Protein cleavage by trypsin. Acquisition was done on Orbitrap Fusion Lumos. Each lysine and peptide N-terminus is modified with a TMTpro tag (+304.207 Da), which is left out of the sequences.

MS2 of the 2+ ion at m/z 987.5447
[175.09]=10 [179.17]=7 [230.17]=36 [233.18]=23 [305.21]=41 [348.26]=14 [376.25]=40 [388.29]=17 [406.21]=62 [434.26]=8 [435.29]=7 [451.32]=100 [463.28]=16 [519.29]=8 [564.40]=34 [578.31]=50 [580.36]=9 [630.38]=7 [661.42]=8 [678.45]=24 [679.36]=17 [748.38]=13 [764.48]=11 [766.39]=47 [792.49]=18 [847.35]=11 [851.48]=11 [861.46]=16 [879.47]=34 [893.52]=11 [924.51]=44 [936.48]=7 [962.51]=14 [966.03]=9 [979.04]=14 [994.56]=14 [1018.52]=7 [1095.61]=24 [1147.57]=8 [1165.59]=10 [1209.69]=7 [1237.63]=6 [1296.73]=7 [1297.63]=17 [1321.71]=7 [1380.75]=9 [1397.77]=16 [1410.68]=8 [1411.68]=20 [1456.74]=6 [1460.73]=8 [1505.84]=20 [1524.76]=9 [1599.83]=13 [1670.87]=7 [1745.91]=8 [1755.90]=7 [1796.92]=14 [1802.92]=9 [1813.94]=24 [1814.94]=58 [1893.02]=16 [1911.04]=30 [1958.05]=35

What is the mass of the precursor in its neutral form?
1973.075 Da. Working: subtract the proton mass 1.00728 from the m/z, then multiply by 2.

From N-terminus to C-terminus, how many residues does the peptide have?
Residues: 12.

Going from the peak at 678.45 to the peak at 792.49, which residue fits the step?
The spacing comes out at 114.04. That corresponds to asparagine (N), residue mass 114.04.

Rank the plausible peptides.
ASDTSITW[Oxidation]NNLK
Estimated confidence: fairly high, 90%

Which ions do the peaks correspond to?
451.32 → y_1
564.40 → y_2
678.45 → y_3
792.49 → y_4
994.56 → y_5
1095.61 → y_6
376.25 → b_1
463.28 → b_2
578.31 → b_3
679.36 → b_4
766.39 → b_5
879.47 → b_6
1410.68 → b_10
661.42 → y_3-NH3
748.38 → b_5-H2O
861.46 → b_6-H2O
962.51 → b_7-H2O
348.26 → a_1
435.29 → a_2
851.48 → a_6
305.21 → tag ion

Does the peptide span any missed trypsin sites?
Count: 0.

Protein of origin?
Serotransferrin (Tf, Q921I1), residues 456 to 467; number of other genes with the same peptide: 1.